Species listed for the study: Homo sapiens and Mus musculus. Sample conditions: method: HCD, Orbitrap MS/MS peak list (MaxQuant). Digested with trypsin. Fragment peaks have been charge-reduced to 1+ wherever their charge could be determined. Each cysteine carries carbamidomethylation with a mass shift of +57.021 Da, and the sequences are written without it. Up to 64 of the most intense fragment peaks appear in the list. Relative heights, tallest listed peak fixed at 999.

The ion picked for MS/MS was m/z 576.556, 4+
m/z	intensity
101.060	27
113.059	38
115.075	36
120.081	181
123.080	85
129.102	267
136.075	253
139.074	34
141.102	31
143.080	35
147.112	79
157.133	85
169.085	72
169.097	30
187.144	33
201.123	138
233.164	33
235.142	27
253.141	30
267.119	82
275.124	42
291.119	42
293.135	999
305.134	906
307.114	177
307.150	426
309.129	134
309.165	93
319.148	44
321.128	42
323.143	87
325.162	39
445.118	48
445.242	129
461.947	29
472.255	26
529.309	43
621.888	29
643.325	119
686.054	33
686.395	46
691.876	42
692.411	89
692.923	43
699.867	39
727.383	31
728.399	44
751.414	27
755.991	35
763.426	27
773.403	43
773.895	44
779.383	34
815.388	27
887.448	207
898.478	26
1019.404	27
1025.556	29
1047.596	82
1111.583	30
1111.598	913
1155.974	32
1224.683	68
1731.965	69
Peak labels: y_8^2 = 472.255; y_10 +PA = 1111.598; y_11 +L = 1224.683; y_13^2 +SA = 691.876; y_14^2 +A = 727.383; y_18^2 = 898.478; b_7 = 779.383; y_10-CH4SO = 1047.596; y_18-CH4SO = 1731.965; imm Y = 136.075
First choice: YAICSALAASALPALVM[+15.9949]SKGHR
Certainty: strong, 90%
Molecular formula: C100H167N29O29S2; Matched intensity: 22%; Observed mass: 2302.195 Da; Order not shown by the fragments: Y1-C4, S5-L7, S10-A11, P13-A14, L15-R22